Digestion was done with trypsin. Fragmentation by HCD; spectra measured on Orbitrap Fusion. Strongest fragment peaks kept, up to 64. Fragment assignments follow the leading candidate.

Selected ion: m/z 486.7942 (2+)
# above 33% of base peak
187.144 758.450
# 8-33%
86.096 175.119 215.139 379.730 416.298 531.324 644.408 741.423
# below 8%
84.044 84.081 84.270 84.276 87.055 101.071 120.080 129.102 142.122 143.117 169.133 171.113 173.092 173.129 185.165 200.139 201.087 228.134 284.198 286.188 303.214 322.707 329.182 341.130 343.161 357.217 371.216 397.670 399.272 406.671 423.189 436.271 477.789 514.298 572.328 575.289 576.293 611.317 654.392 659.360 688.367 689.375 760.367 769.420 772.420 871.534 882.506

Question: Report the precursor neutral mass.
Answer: (m/z − 1.00728) × 2 = 971.574 Da.

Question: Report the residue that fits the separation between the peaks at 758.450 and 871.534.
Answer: A gap of 113.084 fits leucine or isoleucine (L/I), residue mass 113.084.

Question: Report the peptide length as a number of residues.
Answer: 8 residues in total.

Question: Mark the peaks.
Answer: y1 +R (175.119), y2 +K (303.214), y3 +L (416.298), y4 +D (531.324), y5 +L (644.408), y5++ (322.707), y6 +N (758.450), y6++ (379.730), y7 +I (871.534), y7++ (436.271), b2 +TI (215.139), b3 +N (329.182), y2-NH3 (286.188), y3-NH3 (399.272), y4-NH3 (514.298), y6-NH3 (741.423), y6-NH3++ (371.216), a2 (187.144), precursor-H2O++ (477.789), int. IN-CO (200.139), int. IN (228.134), int. NLD (343.161), Imm-K-NH3 (84.081), Imm-L/I (86.096), Imm-N (87.055)

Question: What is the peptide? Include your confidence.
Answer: TINLDLKR [very high]

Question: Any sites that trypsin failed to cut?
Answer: Uncut after K7; total 1.

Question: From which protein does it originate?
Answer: S-adenosylmethionine synthase 1 (SAM1, P23686), residues 349 to 356 (other genes whose proteins hold it: 4).

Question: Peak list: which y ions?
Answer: y1, y2, y3, y4, y5, y6 and y7.